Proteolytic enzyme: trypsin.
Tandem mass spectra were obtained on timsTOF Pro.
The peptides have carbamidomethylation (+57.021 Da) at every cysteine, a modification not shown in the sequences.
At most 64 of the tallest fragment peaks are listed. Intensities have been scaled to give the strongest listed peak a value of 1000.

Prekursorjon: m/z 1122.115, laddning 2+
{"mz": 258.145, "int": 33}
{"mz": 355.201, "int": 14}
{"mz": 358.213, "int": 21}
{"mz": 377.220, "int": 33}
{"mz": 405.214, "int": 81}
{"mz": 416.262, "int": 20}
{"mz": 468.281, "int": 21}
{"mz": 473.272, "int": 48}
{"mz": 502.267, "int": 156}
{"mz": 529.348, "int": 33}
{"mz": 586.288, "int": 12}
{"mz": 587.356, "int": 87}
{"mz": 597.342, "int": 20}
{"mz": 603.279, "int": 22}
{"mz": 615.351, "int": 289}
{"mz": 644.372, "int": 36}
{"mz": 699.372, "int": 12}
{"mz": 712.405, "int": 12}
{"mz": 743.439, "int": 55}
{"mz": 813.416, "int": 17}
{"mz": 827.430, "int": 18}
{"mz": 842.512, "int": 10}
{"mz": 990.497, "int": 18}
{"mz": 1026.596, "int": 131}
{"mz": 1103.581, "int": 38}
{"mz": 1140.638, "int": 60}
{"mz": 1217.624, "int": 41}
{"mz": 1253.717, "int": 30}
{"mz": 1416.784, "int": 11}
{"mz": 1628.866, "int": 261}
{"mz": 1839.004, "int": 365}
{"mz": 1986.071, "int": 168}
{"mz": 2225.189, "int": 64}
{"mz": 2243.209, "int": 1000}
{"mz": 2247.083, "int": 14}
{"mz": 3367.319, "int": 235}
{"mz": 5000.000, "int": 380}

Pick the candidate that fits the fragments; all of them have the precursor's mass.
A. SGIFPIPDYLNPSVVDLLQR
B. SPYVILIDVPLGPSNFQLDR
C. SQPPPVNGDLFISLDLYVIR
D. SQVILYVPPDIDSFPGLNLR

SGIFPIPDYLNPSVVDLLQR, option A. Count of matched b and y ions: 21 for A, 0 for B, 0 for C and 0 for D.

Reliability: almost certain
Peak annotations: 416.262 y3 +LQR, 529.348 y4 +L, 644.372 y5 +D, 743.439 y6 +V, 842.512 y7 +V, 1026.596 y9 +PS, 1140.638 y10 +N, 1253.717 y11 +L, 1416.784 y12 +Y, 1628.866 y14 +PD, 1839.004 y16 +PI, 1986.071 y17 +F, 258.145 b3 +SGI, 405.214 b4 +F, 502.267 b5 +P, 615.351 b6 +I, 712.405 b7 +P, 827.430 b8 +D, 990.497 b9 +Y, 1103.581 b10 +L, 1217.624 b11 +N, 597.342 b6-H2O, 377.220 a4, 587.356 a6, 2243.209 precursor, 358.213 IFP internal, 586.288 PIPDY internal, 603.279 PDYLN internal, 699.372 PIPDYL internal